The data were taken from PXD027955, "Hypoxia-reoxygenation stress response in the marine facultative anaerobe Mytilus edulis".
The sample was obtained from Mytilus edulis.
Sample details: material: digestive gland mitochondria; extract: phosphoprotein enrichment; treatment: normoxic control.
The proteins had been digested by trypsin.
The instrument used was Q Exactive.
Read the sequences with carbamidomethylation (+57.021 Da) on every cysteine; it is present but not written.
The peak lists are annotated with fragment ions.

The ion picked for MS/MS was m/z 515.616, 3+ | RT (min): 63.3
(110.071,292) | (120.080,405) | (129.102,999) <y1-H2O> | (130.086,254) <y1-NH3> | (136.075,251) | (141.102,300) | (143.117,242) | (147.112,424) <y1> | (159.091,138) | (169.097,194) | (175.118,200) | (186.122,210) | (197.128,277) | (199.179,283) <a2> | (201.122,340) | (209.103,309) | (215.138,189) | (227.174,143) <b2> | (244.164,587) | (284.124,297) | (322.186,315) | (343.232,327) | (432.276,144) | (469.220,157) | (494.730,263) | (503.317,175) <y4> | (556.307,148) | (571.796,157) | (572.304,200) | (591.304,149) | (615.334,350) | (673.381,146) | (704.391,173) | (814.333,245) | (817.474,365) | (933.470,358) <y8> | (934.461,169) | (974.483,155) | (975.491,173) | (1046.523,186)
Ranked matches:
* ILVANTPMDSDKIK	90%
Modified residues: none
Theoretical neutral mass: 1543.8280 Da
Backbone bonds with an ion: 4 of 13
From protein: T-complex protein 1 subunit beta (MEDL_12090, A0A8S3QKL6)
Neutral mass: 1543.826 Da
Residues the ladder does not order: V3-T6, P7-S10, D11-I13